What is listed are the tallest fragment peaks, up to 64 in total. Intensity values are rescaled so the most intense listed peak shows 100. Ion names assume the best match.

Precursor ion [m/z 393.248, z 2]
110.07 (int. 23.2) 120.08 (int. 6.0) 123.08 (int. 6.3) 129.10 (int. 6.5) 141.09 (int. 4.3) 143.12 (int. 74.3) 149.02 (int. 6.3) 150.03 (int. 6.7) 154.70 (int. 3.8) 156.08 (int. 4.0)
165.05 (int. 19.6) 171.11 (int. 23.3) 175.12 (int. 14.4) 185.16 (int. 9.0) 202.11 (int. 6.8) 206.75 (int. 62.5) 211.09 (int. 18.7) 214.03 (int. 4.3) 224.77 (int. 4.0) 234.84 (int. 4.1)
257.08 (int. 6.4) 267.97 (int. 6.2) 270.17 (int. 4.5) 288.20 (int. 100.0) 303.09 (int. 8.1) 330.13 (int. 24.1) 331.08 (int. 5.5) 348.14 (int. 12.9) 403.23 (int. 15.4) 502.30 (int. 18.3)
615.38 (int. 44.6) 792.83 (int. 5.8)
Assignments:
175.12,y1 +R
288.20,y2 +L
403.23,y3 +D
502.30,y4 +V
615.38,y5 +I
171.11,b2 +AV
143.12,a2
Potential peptides:
1. AVIVDLR, very strong, 99%
Formula: C35H64N10O10
Share of listed intensity explained: 52%
Bond coverage: 5 of 6
From protein: Prokaryotic stomatin (PF1534, Q8U0Q1)
Position in protein: 60-66
Measured neutral mass: 784.481 Da
Order not fixed by the main ion series: A1-V2

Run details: organism=Pyrococcus furiosus. Experimental condition: strain: HisOnly; material: His-tag affinity eluate from cell lysate; genotype: plasmid expressing 6xHis-tag only; treatment: pulldown bait: His-tag only (control); time: 12 hours growth; medium: half-strength SME with yeast extract, peptone, pyruvate; setting: 95 °C, anaerobic. Digest: trypsin. Mass spectrometer: Q Exactive HF.